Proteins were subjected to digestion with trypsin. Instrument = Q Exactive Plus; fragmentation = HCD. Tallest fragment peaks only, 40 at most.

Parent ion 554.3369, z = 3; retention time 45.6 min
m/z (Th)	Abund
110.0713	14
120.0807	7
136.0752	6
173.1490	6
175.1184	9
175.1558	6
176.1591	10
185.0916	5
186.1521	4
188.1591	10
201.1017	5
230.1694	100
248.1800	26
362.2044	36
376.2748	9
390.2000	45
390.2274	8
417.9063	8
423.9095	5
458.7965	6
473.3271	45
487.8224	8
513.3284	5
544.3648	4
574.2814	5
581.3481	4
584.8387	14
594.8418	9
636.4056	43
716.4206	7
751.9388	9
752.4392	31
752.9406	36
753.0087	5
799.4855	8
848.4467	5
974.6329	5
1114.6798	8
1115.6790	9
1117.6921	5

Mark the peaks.
y1 at 376.2748, y2 at 473.3271, y5 at 974.6329, y5 2+ at 487.8224, y6 2+ at 544.3648, y8 2+ at 636.4056, b1 at 390.2000, b3 at 574.2814, b7 2+ at 594.8418, a1 at 362.2044, internal PSLSGK(tmt) at 799.4855, intact tag at 230.1694

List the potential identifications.
(tmt)-C(cam)PSLSGK(tmt)PK(tmt)
ID confidence: secure